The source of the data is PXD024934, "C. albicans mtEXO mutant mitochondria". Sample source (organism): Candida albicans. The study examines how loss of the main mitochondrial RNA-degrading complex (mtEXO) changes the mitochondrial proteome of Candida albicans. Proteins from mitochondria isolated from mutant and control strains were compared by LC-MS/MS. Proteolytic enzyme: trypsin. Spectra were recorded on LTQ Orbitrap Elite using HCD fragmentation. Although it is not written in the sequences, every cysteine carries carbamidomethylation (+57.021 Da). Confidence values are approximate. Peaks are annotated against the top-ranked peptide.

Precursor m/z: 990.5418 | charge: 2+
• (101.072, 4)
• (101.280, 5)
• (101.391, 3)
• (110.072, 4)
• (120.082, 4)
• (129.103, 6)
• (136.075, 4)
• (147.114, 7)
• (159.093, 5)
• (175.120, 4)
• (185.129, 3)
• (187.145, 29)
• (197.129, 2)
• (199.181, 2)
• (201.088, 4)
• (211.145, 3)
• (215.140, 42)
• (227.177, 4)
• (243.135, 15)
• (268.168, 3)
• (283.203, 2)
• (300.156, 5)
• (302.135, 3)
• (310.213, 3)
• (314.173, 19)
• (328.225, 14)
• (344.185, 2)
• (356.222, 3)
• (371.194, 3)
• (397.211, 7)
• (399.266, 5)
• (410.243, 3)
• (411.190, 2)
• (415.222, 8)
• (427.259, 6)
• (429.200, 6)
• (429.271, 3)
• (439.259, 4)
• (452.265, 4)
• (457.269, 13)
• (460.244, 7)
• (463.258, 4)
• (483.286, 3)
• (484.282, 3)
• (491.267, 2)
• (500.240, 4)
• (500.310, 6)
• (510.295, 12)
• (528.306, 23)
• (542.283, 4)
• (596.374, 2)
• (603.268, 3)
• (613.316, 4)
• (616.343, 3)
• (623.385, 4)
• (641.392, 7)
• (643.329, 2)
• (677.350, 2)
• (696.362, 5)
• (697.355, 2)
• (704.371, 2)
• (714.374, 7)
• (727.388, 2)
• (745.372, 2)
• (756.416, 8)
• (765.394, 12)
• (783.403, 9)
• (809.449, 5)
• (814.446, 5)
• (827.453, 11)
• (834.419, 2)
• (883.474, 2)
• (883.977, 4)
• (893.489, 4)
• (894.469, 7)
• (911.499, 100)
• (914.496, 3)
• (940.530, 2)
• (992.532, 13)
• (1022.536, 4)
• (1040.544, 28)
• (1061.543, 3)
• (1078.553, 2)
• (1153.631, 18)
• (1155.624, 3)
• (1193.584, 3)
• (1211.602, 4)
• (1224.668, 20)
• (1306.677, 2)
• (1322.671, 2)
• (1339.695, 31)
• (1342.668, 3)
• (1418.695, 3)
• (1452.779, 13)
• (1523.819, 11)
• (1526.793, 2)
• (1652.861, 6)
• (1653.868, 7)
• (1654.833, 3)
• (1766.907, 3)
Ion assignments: y1 +K 147.114; y4 +PTD 460.244; y5 +R 616.343; y7 +PT 814.446; y8 +P 911.499; y9 +E 1040.544; y10 +I 1153.631; y11 +A 1224.668; y12 +D 1339.695; y13 +I 1452.779; y14 +A 1523.819; y15 +E 1652.861; y16 2+ +L 883.474; b2 +TL 215.140; b3 +L 328.225; b4 +E 457.269; b5 +A 528.306; b6 +I 641.392; b7 +D 756.416; b8 +A 827.453; b15 2+ 809.449; y1-H2O 129.103; y8-H2O 893.489; y8-NH3 894.469; y9-H2O 1022.536; y12-NH3 1322.671; b2-H2O 197.129; b3-H2O 310.213; b4-H2O 439.259; b5-H2O 510.295; b6-H2O 623.385; a2 187.145; a4 429.271; a5 500.310; int(AI) 185.129; int(LL-CO) 199.181; int(EA) 201.088; int(LL) 227.177; int(LE) 243.135; int(AID) 300.156; int(LEA) 314.173; int(LLE) 356.222; int(AIDA) 371.194; int(LLEA) 427.259; int(EAID) 429.200; int(PPTR) 452.265; y16 2+ isotope 883.977; y15 isotope 1653.868
Match: TLLEAIDAIEPPTRPTDK (99%)
Calculated mass: 1979.0575 Da; Matched intensity: 73%; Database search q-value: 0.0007; Taxon: Candida albicans; Precursor neutral mass: 1979.069 Da